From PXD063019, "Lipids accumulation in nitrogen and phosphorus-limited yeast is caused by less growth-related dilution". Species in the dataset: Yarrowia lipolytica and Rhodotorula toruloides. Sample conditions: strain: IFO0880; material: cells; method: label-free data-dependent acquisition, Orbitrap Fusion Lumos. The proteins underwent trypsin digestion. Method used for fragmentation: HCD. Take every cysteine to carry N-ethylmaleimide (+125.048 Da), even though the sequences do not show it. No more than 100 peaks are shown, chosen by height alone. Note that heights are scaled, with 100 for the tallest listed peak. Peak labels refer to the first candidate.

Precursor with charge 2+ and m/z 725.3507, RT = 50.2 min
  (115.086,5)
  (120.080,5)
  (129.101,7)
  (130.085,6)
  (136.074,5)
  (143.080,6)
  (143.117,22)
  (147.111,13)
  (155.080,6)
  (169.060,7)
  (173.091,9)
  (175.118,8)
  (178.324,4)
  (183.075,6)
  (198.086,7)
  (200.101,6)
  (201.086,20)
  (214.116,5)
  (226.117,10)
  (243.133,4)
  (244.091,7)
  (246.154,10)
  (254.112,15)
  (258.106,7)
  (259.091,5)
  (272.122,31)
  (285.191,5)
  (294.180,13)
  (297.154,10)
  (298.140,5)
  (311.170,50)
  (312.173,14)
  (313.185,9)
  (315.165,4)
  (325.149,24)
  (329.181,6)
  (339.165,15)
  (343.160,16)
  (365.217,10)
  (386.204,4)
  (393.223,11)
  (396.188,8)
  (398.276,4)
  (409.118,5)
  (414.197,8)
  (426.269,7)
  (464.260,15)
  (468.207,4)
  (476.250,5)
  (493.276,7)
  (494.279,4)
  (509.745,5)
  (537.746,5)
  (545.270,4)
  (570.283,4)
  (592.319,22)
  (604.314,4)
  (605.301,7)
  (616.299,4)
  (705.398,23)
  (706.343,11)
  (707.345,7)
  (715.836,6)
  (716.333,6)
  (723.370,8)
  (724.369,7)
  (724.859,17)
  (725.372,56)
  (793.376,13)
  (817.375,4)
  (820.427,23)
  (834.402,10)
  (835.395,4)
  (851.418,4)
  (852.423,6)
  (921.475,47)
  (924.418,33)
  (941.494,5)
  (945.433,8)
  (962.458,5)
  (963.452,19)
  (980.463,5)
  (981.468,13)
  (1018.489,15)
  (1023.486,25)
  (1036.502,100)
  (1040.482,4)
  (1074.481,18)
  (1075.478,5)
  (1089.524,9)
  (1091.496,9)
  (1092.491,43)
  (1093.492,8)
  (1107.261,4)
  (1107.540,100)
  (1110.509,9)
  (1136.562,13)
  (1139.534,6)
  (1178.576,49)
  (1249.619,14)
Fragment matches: 115.086 int AA-CO | 120.080 immonium F | 143.080 int AA | 173.091 a2 | 175.118 y1 | 183.075 b2-H2O | 200.101 int QA | 201.086 b2 | 214.116 int AAA | 246.154 y2 | 254.112 b3-H2O | 258.106 int AAD | 272.122 b3 | 313.185 int IQA | 315.165 a4 | 325.149 b4-H2O | 343.160 b4 | 386.204 a5 | 393.223 y3 | 396.188 b5-H2O | 414.197 b5 | 464.260 y4 | 509.745 y9-H2O^2+ | 545.270 y10-H2O^2+ | 592.319 y5 | 616.299 y12-H2O^2+ | 705.398 y6 | 820.427 y7 | 921.475 y8 | 1018.489 y9-H2O | 1036.502 y9 | 1089.524 y10-H2O | 1107.540 y10 | 1178.576 y11 | 1249.619 y12
Peptide: EAAAADTDIQAFAR - 0.99
Modified residues: none; Elemental formula: C61H96N18O23; Matched intensity: 49%; Bond coverage: 12 of 13; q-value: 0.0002; Neutral mass: 1448.687 Da